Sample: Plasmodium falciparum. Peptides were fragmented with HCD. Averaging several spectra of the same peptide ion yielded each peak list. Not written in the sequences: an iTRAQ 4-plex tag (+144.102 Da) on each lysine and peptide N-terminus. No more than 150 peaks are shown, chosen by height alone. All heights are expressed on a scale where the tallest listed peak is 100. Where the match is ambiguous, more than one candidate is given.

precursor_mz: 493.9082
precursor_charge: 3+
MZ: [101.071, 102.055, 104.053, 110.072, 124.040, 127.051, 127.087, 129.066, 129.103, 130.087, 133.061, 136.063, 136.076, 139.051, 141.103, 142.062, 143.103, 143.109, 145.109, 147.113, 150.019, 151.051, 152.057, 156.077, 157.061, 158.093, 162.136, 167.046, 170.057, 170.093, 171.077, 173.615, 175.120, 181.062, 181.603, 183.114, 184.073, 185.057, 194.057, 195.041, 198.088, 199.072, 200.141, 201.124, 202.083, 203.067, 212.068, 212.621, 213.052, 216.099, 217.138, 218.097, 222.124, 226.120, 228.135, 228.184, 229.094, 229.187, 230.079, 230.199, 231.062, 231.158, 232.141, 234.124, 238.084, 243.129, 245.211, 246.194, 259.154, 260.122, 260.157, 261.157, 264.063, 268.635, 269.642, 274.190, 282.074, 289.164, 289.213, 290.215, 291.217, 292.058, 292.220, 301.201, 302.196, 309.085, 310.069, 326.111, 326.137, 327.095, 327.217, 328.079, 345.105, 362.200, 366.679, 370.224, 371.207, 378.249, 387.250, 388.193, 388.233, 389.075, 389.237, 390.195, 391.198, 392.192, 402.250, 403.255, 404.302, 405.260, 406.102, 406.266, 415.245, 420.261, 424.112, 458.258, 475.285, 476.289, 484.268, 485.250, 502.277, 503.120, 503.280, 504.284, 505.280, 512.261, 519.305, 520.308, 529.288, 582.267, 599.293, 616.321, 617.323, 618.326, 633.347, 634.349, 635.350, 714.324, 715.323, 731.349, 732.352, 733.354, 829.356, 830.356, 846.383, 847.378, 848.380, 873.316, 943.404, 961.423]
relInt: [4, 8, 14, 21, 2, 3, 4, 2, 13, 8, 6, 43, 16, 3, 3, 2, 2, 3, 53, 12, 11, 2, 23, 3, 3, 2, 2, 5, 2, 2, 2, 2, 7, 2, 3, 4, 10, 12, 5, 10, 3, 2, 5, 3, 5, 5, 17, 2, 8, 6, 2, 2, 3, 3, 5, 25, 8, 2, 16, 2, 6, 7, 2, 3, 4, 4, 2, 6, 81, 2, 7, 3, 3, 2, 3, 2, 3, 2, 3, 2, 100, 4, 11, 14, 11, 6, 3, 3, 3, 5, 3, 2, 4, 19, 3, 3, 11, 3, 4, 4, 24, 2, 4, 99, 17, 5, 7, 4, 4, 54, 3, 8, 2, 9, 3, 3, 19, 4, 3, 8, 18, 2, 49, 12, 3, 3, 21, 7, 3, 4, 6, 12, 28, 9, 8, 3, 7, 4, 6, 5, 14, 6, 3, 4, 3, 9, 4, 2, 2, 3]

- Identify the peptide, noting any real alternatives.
  NMLNDDNNNK
P(correct): 0.99
Other candidates: n/a

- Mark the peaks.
  291.22 -> y1, 390.20 -> b2, 259.15 -> b1, 405.26 -> y2, 145.11 -> cleaved tag, 503.28 -> b3, 617.32 -> b4, 388.23 -> y2-NH3, 519.31 -> y3, 475.29 -> a3, 362.20 -> a2, 502.28 -> y3-NH3, 391.20 -> b2 isotope, 230.08 -> int ND, 732.35 -> b5, 104.05 -> imm M, 504.28 -> b3 isotope, 616.32 -> y4-NH3, 292.22 -> y1 isotope, 847.38 -> b6, 618.33 -> b4 isotope, 406.27 -> y2 isotope, 229.09 -> int NN, 633.35 -> y4, 231.16 -> a1, 260.16 -> b1 isotope, 520.31 -> y3 isotope, 733.35 -> b5 isotope, 231.06 -> int DD, 715.32 -> b5-NH3, 228.14 -> int LN, 202.08 -> int ND-CO, 731.35 -> y5-NH3, 203.07 -> int DD-CO, 200.14 -> int LN-CO, 476.29 -> a3 isotope, 387.25 -> y2-H2O, 848.38 -> b6 isotope, 830.36 -> b6-NH3, 389.24 -> y2-NH3 isotope, 345.11 -> int NDD, 634.35 -> y4 isotope, 261.16 -> b1 2nd isotope, 505.28 -> b3 2nd isotope, 846.38 -> y6-NH3, 961.42 -> b7, 274.19 -> y1-NH3, 943.40 -> b7-H2O

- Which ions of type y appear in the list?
  y1, y2, y3 and y4.

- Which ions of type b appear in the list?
  b1, b2, b3, b4, b5, b6 and b7.

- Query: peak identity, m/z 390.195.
  m/z: 390.195 | Ion: b2 | Description: the first 2 residues (NM), charge 1+